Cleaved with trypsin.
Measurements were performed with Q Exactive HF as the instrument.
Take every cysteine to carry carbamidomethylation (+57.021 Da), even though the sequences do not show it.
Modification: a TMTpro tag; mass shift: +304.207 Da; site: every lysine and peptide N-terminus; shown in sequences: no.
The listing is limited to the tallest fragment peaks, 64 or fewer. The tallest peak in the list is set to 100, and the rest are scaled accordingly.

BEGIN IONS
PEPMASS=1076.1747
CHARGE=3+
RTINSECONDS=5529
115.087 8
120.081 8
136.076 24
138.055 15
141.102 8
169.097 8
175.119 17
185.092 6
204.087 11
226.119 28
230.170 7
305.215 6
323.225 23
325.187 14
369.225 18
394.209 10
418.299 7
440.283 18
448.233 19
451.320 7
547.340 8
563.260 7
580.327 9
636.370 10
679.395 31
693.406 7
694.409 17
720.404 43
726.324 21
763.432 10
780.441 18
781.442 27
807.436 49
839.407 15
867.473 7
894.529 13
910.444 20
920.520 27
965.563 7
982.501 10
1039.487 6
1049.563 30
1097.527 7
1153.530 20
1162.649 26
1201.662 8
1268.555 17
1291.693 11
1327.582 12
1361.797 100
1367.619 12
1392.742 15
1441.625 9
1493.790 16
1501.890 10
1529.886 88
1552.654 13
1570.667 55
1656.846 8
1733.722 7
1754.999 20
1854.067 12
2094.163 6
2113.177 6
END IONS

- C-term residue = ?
  R, that is, arginine.

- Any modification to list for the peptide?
  Yes. Modification(s): deamidation on N9.

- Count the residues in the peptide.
  It contains 26 residues.

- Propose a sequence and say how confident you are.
  1) SSTVTSDDN(deam)DNEYTTELELSPFSTIR: high, 95%

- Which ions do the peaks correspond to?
  imm F at 120.081; imm Y at 136.076; y1 at 175.119; internal SP at 185.092; tag ion at 305.215; b3 at 580.327; b4 at 679.395; y6 at 720.404; b5 at 780.441; y7 at 807.436; b6 at 867.473; y8 at 920.520; b7 at 982.501; y9 at 1049.563; b8 at 1097.527; y10 at 1162.649; y11 at 1291.693; b10 at 1327.582; y12 at 1392.742; b11 at 1441.625; y13 at 1493.790; b12-H2O at 1552.654; b12 at 1570.667; y14 at 1656.846; b13 at 1733.722